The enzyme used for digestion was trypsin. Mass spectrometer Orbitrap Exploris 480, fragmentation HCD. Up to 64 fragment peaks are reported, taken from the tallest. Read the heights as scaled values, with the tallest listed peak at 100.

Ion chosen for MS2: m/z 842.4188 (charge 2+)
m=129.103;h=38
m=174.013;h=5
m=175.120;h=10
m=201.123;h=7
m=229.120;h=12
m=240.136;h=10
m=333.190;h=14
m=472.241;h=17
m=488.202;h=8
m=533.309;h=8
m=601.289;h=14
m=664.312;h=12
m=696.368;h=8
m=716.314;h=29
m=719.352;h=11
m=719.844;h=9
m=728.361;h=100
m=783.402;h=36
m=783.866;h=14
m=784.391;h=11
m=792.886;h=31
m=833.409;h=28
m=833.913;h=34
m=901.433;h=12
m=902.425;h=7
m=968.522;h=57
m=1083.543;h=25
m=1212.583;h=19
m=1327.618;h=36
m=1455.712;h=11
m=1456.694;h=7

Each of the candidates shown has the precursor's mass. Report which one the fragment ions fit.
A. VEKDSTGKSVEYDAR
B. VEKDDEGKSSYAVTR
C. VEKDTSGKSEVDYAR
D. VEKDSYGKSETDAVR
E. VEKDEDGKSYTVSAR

Best fit: E
The b and y ion matches total 10 for A, 14 for B, 10 for C, 9 for D and 19 for E.

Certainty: 0.99
Explained peaks:
y1: 175.120
y3: 333.190
y5: 533.309
y6: 696.368
y7: 783.402
y9: 968.522
y10: 1083.543
y11: 1212.583
y12: 1327.618
y12^2: 664.312
y13: 1455.712
y13^2: 728.361
y14^2: 792.886
b2: 229.120
b4: 472.241
b5: 601.289
b6: 716.314
b8: 901.433
b13^2: 719.844
y13-H2O^2: 719.352
y14-H2O^2: 783.866
a2: 201.123
p-H2O^2: 833.409
p-NH3^2: 833.913
int KDED: 488.202